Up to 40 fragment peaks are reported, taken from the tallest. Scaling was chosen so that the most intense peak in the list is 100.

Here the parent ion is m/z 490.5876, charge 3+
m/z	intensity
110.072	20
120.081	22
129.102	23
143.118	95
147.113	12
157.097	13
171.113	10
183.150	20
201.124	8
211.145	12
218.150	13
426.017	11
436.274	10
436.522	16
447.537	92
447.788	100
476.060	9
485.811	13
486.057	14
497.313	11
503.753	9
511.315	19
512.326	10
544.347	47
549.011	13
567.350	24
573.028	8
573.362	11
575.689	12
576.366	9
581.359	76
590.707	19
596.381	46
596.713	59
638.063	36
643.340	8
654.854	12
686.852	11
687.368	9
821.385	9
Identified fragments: y1 at 147.11 | y2 at 218.15 | y7 at 821.39 | y11++ at 643.34 | y12++ at 686.85 | b9++ at 503.75 | y1-H2O at 129.10 | y2-NH3 at 201.12 | y12-CH4SO++ at 654.85 | a2 at 157.10 | H immonium at 110.07
First choice: PSLLTHNENM(+15.99)VAK
Certainty: 75%

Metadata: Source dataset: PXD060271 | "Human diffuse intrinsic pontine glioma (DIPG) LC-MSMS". This sample is of Homo sapiens origin. The digesting enzyme was trypsin. Spectra were acquired by HCD fragmentation; the instrument was Q Exactive HF.